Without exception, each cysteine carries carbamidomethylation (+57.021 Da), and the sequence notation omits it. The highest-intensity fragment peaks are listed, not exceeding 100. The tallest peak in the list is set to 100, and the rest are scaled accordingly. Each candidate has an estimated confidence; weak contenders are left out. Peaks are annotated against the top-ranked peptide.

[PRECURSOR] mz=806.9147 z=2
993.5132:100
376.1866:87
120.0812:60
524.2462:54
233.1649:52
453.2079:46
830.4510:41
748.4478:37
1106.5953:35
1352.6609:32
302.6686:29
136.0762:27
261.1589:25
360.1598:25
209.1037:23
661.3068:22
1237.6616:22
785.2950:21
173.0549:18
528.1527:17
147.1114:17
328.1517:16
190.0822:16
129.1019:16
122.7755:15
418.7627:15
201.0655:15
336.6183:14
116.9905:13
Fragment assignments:
m/z 830.45: y7
m/z 993.51: y8
m/z 1106.60: y9
m/z 1352.66: y11
m/z 261.16: b2
m/z 376.19: b3
m/z 233.16: a2
m/z 360.16: internal LDM
m/z 120.08: F immonium
m/z 136.08: Y immonium
Peptide matches:
1. FLDMIYNNILNSR 0.85
Modifications: none | Formula: C72H113N19O21S | Calculated monoisotopic mass: 1611.8079 Da | Mass error: +4.3 ppm | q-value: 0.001 | Protein match: WD repeat-containing protein, putative (PF3D7_1410300, Q8ILZ2) | Position in protein: 2129-2141 | Observed mass: 1611.815 Da

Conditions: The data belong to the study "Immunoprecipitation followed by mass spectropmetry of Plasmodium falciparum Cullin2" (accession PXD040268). Sampled organism(s): Plasmodium falciparum 3D7. The sample: material: asexual blood-stage parasites (saponin-isolated); genotype: PfCullin-2-cDDHA knock-in (HA-tagged); treatment: bait PfCullin-2-HA; extract: anti-HA immunoprecipitate. The protease used was trypsin. Spectra from Q Exactive HF, fragmentation method HCD.